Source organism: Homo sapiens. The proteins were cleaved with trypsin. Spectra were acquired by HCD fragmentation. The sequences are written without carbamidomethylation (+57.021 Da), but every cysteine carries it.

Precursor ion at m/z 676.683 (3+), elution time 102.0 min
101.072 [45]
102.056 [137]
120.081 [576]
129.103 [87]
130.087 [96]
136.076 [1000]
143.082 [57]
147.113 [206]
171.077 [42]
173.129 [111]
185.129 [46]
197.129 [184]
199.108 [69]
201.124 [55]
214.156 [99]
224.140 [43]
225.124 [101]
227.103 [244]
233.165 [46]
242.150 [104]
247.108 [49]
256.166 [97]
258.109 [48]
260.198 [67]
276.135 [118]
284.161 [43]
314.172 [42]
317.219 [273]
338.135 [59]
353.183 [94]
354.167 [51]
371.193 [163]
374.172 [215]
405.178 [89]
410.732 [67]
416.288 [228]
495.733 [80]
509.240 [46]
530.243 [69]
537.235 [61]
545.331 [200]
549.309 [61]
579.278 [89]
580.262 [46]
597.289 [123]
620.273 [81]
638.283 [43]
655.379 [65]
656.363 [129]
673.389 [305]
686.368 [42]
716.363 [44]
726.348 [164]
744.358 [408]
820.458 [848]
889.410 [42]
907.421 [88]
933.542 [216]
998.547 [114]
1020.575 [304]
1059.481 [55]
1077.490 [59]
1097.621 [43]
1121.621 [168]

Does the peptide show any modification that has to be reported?
No modification to report.

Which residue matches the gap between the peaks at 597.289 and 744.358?
Gap of 147.069 observed, consistent with residue mass 147.068 for phenylalanine (F).

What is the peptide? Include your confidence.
{"QLEPEFYTSLFQEVGLK": "99%"}

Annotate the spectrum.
[(147.113, "y1 +K"), (260.198, "y2 +L"), (317.219, "y3 +G"), (416.288, "y4 +V"), (545.331, "y5 +E"), (673.389, "y6 +Q"), (820.458, "y7 +F"), (410.732, "y7^2+"), (933.542, "y8 +L"), (1020.575, "y9 +S"), (1121.621, "y10 +T"), (242.150, "b2 +QL"), (371.193, "b3 +E"), (597.289, "b5 +PE"), (744.358, "b6 +F"), (907.421, "b7 +Y"), (129.103, "y1-H2O"), (130.087, "y1-NH3"), (655.379, "y6-H2O"), (656.363, "y6-NH3"), (224.140, "b2-H2O"), (225.124, "b2-NH3"), (353.183, "b3-H2O"), (354.167, "b3-NH3"), (579.278, "b5-H2O"), (580.262, "b5-NH3"), (726.348, "b6-H2O"), (889.410, "b7-H2O"), (1077.490, "b9-H2O"), (101.072, "a1"), (214.156, "a2"), (716.363, "a6"), (173.129, "SL-CO internal"), (199.108, "EP-CO internal"), (201.124, "SL internal"), (227.103, "EP internal"), (258.109, "QE internal"), (276.135, "FQ internal"), (374.172, "PEF internal"), (405.178, "FQE internal"), (537.235, "PEFY internal"), (638.283, "PEFYT internal"), (102.056, "immonium E"), (120.081, "immonium F"), (136.076, "immonium Y")]

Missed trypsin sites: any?
None.